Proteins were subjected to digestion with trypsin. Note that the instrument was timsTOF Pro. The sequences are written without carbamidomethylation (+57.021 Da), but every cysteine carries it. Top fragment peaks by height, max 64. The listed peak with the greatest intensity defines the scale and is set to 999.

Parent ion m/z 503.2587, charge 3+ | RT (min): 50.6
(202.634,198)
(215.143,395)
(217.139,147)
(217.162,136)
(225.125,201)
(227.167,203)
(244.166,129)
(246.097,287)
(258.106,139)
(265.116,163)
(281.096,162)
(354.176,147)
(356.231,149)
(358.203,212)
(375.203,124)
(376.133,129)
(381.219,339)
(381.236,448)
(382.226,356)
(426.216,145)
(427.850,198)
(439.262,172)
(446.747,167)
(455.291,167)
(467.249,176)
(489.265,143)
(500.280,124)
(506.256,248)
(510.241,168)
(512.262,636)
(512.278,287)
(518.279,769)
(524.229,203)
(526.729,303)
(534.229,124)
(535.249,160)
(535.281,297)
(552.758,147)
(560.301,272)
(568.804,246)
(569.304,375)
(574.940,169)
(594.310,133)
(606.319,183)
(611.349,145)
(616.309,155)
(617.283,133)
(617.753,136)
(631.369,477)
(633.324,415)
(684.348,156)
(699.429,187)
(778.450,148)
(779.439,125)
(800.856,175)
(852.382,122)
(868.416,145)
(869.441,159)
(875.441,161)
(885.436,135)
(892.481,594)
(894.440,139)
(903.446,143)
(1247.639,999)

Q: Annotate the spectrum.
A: 1247.639 y10-H2O, 518.279 y4, 512.262 y8(2+), 892.481 y7, 631.369 y5, 633.324 y10(2+), 215.143 a2, 381.219 y3, 535.281 internal FLHH, 560.301 y9-NH3(2+), 568.804 y9(2+), 225.125 b2-H2O, 467.249 b4-H2O, 446.747 y7(2+), 875.441 y7-NH3, 616.309 b5, 778.450 y6, 244.166 y2, 375.203 internal NFL

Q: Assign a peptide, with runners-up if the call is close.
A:
* EIELMNFLHHPK | 0.99

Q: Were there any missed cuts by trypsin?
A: No missed cleavages.

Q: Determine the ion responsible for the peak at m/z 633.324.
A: Ion y10(2+) is the peak at m/z 633.324: the last 10 residues (ELMNFLHHPK), charge 2+.

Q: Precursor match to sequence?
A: Since the calculated m/z is 503.2624, the error works out to -7.3 ppm.

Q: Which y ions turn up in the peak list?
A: y2, y3, y4, y5, y6, y7, y8, y9 and y10.